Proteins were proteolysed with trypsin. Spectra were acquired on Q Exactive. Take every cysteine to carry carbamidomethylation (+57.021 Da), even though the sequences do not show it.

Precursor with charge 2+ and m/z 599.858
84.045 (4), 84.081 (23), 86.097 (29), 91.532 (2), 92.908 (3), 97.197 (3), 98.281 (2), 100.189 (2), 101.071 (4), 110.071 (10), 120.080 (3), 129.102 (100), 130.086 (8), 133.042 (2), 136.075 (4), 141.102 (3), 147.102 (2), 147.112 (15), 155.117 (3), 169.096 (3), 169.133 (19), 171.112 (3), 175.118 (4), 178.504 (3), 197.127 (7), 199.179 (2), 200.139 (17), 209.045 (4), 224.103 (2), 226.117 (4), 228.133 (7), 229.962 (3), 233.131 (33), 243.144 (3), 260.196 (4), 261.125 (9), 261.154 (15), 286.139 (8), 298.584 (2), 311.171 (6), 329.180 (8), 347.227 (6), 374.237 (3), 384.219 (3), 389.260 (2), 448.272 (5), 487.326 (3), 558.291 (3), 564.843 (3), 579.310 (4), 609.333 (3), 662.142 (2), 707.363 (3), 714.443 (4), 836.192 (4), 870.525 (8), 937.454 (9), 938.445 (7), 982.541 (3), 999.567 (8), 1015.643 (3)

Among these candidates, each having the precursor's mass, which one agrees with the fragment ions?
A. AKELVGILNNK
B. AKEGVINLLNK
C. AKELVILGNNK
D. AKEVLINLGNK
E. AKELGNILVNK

AKEGVINLLNK, labeled B. Totals of matched b and y ions: 6 for A, 10 for B, 6 for C, 6 for D and 6 for E.

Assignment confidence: 0.99
Peak labels:
- y1, 147.112
- y2, 261.154
- y3, 374.237
- y4, 487.326
- y6, 714.443
- y8, 870.525
- y9, 999.567
- b2, 200.139
- b3, 329.180
- b5^2, 243.144
- y1-H2O, 129.102
- y1-NH3, 130.086
- y9-NH3, 982.541
- b3-H2O, 311.171
- internal EGV, 286.139
- internal GVIN, 384.219
- imm. E-H2O, 84.045
- imm. K-NH3, 84.081
- imm. L/I, 86.097